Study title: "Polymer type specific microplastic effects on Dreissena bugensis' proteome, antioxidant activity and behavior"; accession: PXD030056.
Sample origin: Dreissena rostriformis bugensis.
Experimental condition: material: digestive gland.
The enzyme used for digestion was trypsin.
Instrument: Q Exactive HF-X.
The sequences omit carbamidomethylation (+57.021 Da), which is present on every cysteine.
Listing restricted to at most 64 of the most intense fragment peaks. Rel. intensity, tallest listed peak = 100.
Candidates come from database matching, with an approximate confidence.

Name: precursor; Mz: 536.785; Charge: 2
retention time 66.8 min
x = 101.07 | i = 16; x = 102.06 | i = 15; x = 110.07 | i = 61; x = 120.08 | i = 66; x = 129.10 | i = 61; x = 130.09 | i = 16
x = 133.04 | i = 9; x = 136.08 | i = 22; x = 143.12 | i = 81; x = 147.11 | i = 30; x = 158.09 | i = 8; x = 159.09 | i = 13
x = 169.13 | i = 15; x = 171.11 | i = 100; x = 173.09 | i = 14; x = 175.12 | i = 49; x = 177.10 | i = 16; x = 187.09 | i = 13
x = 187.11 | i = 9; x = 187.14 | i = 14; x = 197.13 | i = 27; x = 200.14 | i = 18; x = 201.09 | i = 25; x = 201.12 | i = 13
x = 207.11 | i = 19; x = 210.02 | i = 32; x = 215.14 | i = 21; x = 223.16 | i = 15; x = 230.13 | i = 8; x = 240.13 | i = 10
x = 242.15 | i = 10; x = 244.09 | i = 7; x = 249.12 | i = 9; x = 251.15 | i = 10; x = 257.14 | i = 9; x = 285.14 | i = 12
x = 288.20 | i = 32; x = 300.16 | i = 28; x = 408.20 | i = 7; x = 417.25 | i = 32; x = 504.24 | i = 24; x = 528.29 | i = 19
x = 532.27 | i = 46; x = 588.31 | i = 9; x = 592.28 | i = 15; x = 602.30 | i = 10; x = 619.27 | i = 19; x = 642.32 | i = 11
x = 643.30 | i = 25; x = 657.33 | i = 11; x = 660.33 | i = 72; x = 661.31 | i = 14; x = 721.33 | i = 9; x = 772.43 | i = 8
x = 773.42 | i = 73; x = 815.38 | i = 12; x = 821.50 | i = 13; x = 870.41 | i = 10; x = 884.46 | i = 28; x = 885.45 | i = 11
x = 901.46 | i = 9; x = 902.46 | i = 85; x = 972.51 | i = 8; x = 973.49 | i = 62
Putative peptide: VAELQDELR
ID confidence: confident
Lower-ranked matches: none close
Theoretical neutral mass: 1071.5560 Da | Explained intensity: 50% | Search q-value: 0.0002 | Protein: SAP domain-containing protein (DPMN_093877, A0A9D4L6K8) | Position in protein: 14-22 | Precursor neutral mass: 1071.555 Da | Residues whose order the peaks leave open: none
Fragment annotation: Imm-Q = 101.07, Imm-E = 102.06, a2 = 143.12, y1-NH3 = 158.09, b2 = 171.11, AE-CO internal = 173.09, y1 = 175.12, AE internal = 201.09, LQ internal = 242.15, QD internal = 244.09, y2 = 288.20, b3 = 300.16, y3 = 417.25, y4 = 532.27, y5-H2O = 642.32, y5-NH3 = 643.30, y5 = 660.33, y6 = 773.42, y7 = 902.46, y8 = 973.49